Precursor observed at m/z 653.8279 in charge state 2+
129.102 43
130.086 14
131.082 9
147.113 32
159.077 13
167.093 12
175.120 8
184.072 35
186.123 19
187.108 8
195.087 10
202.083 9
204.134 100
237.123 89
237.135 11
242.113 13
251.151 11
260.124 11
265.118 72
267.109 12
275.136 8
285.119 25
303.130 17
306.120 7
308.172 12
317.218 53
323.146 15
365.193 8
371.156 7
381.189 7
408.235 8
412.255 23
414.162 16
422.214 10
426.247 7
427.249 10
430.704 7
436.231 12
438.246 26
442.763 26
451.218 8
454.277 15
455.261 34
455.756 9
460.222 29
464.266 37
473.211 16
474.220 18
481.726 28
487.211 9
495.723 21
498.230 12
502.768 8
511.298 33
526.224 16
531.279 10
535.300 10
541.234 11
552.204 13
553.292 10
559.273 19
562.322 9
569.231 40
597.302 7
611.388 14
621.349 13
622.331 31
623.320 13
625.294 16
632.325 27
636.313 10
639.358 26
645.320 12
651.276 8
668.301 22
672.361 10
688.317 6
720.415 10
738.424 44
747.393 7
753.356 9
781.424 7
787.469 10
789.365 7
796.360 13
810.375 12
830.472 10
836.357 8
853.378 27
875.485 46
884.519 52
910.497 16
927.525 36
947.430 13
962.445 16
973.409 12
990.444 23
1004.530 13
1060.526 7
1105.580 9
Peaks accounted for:
129.102: y1-H2O
130.086: y1-NH3
147.113: y1
167.093: int. GH-CO
184.072: b2-H2O
186.123: y2-H2O
187.108: y2-NH3
195.087: int. GH
202.083: b2
204.134: y2
237.135: int. HV
251.151: int. HL
267.109: int. EH
275.136: a3
285.119: b3-H2O
303.130: b3
308.172: int. GHL
317.218: y3
323.146: int. QGH
365.193: int. HVQ
414.162: b4-H2O
422.214: int. HVQG
436.231: int. QGHL
438.246: y8++
454.277: y4
487.211: b9-NH3++
495.723: b9++
502.768: y9++
511.298: y5
541.234: a5
553.292: y10++
569.231: b5
622.331: y6-NH3
639.358: y6
645.320: precursor-NH3++
668.301: b6
738.424: y7
796.360: b7
836.357: b8-NH3
853.378: b8
875.485: y8
962.445: a9
973.409: b9-NH3
990.444: b9
1004.530: y9
1105.580: y10
Proposed peptide: [Carbamyl]-SATEHVQGHLGK
Estimated probability: 0.99
Other candidates: none
Calculated monoisotopic mass: 1305.6426 Da
Share of listed intensity explained: 52%
Bonds covered: 10 of 11
Species: Homo sapiens
Residues the ladder does not order: S1-A2

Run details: The sample material stems from Homo sapiens. Conditions of this sample: clinical group: histologically normal; time: adult; material: CD4+ T cells; extract: basic reversed-phase peptide fractionation; method: basic reversed-phase fractionation, LTQ Orbitrap Elite; fraction: 21. Digestion of the proteins employed trypsin. For these spectra the fragmentation method was HCD.